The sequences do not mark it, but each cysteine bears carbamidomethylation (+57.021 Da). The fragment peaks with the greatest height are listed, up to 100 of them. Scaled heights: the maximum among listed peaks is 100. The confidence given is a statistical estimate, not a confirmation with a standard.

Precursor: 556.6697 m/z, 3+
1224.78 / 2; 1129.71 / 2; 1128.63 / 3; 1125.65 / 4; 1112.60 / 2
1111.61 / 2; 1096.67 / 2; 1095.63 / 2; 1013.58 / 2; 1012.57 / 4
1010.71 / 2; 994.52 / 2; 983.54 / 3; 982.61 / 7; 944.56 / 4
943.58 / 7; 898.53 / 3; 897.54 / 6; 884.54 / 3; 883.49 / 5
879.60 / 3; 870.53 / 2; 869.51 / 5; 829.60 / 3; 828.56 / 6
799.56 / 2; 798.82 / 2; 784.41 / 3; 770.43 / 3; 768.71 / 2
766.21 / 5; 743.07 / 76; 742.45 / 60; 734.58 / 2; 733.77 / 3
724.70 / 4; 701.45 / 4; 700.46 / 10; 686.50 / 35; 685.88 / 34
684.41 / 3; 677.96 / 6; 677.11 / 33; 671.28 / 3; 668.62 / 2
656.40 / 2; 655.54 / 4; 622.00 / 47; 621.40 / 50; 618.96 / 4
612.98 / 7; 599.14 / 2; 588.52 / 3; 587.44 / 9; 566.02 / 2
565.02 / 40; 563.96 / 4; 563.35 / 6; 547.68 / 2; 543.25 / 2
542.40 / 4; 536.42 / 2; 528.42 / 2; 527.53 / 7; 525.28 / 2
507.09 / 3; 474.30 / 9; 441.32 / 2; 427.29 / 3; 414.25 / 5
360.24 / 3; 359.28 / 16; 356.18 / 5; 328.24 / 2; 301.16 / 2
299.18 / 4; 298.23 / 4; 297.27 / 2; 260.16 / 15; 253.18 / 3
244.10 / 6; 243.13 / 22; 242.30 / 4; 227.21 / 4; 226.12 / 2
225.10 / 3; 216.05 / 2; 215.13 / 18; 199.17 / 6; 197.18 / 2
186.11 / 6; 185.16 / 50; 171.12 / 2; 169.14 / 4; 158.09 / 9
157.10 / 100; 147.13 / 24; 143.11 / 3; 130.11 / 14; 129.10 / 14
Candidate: ALLELGQDKIIDVIK, secure, 99%
Cleavages seen: 13 of 14 | Precursor neutral mass: 1666.987 Da
Peak labels:
m/z 129.10: y1-H2O+
m/z 147.13: y1+
m/z 157.10: a2+
m/z 185.16: b2+
m/z 243.13: y2-NH3+
m/z 260.16: y2+
m/z 298.23: b3+
m/z 359.28: y3+
m/z 360.24: y3+ 13C
m/z 427.29: b4+
m/z 474.30: y4+
m/z 536.42: y9++
m/z 565.02: y10++
m/z 587.44: y5+
m/z 588.52: y5+ 13C
m/z 621.40: y11++
m/z 677.11: y12-H2O++
m/z 685.88: y12++
m/z 700.46: y6+
m/z 701.45: y6+ 13C
m/z 742.45: y13++
m/z 828.56: y7+
m/z 829.60: y7+ 13C
m/z 943.58: y8+
m/z 944.56: y8+ 13C
m/z 1128.63: y10+
m/z 1129.71: y10+ 13C

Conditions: The study's record names Rhizobium sp. Leaf68 and Sphingomonas sp. Leaf257. Protein cleavage by trypsin. The spectra come from Orbitrap Fusion, and fragmentation was by HCD. MS2 resolution: low (0.5 m/z tolerance).